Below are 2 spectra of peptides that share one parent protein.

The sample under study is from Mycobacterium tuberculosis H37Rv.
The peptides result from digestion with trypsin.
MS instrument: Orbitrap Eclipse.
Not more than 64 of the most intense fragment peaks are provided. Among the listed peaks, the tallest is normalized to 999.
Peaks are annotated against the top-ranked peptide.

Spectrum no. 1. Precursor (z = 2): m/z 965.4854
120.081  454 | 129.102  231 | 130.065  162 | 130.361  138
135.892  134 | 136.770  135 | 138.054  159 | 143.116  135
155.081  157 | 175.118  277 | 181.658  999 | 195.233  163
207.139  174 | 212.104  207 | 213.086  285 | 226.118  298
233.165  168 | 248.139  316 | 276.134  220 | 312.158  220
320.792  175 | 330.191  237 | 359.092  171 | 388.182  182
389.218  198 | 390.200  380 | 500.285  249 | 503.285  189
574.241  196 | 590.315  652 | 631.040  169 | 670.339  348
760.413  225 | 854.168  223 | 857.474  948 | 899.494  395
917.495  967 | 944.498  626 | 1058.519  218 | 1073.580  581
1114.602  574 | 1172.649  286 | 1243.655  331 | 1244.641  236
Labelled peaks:
390.20  y(3) +DQK
503.29  y(4) +I
590.32  y(5) +S
760.41  y(7) +AV
857.47  y(8) +P
944.50  y(9) +S
1114.60  y(11) +GL
1243.66  y(12) +E
213.09  b(2) +PD
312.16  b(3) +V
574.24  b(5) +DF
129.10  y(1)-H2O
120.08  imm. F
Top hit: PDVDFIEGLSPAVSIDQK
Estimated confidence: fairly high

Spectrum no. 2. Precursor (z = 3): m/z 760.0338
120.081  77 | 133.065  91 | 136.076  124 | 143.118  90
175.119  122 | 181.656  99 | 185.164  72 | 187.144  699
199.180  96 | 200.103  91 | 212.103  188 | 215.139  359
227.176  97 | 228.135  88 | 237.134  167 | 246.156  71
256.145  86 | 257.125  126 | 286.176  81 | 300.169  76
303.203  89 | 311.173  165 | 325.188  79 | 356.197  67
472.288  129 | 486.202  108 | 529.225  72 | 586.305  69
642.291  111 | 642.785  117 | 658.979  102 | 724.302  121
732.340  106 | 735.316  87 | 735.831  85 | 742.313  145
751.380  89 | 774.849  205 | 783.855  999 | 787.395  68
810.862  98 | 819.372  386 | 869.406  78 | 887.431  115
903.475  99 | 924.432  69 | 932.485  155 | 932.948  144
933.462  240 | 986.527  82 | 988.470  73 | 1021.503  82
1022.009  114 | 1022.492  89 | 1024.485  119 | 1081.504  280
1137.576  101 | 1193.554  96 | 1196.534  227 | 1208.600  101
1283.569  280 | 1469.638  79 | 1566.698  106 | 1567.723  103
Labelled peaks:
175.12  y(1) +R
586.31  y(4) +YFT
887.43  y(7) +TAE
1024.49  y(8) +H
1081.50  y(9) +G
1196.53  y(10) +N(deam)
1283.57  y(11) +S
642.29  y(11) 2+
1469.64  y(12) +W
735.32  y(12) 2+
1566.70  y(13) +P
783.86  y(13) 2+
819.37  y(14) 2+ +A
932.95  y(17) 2+ +GAV
215.14  b(2) +TL
286.18  b(3) +A
869.41  y(7)-H2O
774.85  y(13)-H2O 2+
810.86  y(14)-NH3 2+
924.43  y(17)-NH3 2+
187.14  a(2)
200.10  int AQ
228.14  int GAV
257.13  int AQG
486.20  int PWSN(deam)
120.08  imm. F
136.08  imm. Y
Top hit: TLAQGAVAPWSN(deam)GHTAEYFTR
Estimated confidence: high

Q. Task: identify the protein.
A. UvrABC system protein A (uvrA, P9WQK7).

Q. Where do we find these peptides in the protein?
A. PDVDFIEGLSPAVSIDQK (72-89), TLAQGAVAPWSNGHTAEYFTR (306-326).

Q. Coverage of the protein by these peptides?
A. They account for 39 of the protein's 972 residues (4%).